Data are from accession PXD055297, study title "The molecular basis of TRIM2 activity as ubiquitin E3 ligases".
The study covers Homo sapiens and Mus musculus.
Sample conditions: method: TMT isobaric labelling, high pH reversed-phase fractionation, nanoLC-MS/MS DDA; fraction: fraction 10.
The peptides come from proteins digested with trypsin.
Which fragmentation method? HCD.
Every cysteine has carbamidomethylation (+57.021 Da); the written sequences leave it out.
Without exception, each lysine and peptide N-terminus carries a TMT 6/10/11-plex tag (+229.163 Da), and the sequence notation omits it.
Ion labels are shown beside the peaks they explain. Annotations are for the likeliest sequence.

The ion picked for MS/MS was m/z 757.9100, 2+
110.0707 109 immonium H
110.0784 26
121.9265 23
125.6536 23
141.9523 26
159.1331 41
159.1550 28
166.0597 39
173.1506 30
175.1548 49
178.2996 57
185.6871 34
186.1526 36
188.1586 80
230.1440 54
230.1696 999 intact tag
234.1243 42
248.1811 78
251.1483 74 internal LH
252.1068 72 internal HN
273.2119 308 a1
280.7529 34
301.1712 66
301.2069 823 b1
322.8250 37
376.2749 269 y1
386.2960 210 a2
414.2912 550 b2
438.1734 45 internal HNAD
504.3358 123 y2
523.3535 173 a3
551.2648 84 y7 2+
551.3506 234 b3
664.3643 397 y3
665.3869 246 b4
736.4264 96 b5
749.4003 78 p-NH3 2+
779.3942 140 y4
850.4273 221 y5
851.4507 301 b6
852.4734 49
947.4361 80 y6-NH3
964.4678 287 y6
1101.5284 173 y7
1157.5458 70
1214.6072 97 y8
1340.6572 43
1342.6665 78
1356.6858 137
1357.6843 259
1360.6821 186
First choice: ALHNADCQK (99%)
PTMs: only the fixed ones
Chemical formula: C58[13C]8H109N17[15N]2O19S
Share of listed intensity explained: 79%
Bonds covered: 8 of 8
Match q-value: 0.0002
Measured neutral mass: 1513.805 Da
Order not shown by the fragments: none